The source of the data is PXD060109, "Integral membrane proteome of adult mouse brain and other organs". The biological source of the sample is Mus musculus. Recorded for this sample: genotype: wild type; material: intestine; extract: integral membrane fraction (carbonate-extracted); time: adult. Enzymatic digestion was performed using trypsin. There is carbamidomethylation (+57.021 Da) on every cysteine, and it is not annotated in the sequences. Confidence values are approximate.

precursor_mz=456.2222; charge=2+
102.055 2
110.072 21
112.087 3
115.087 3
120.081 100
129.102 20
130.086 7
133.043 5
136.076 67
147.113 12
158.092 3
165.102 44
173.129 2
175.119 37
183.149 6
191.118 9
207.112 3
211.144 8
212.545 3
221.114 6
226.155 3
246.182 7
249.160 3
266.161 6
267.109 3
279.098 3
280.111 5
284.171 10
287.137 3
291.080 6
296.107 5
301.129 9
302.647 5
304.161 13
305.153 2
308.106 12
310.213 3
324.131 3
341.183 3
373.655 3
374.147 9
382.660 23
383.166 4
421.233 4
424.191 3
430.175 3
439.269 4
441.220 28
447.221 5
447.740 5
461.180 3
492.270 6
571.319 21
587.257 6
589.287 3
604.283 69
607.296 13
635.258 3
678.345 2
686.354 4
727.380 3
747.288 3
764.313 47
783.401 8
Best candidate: (fo)-IYDAHHK
Match confidence: 75%
Competing matches: other (prob. 25%)
Fragment ions:
  136.076 immonium Y
  110.072 immonium H
  129.102 y1-H2O
  607.296 y5
  147.113 y1
  284.171 y2
  130.086 y1-NH3
  266.161 y2-H2O
  492.270 y4
  447.221 precursor-H2O(2+)
  383.166 b6(2+)
  421.233 y3
  324.131 internal DAH
  287.137 b2-H2O
  589.287 y5-H2O
  305.153 b2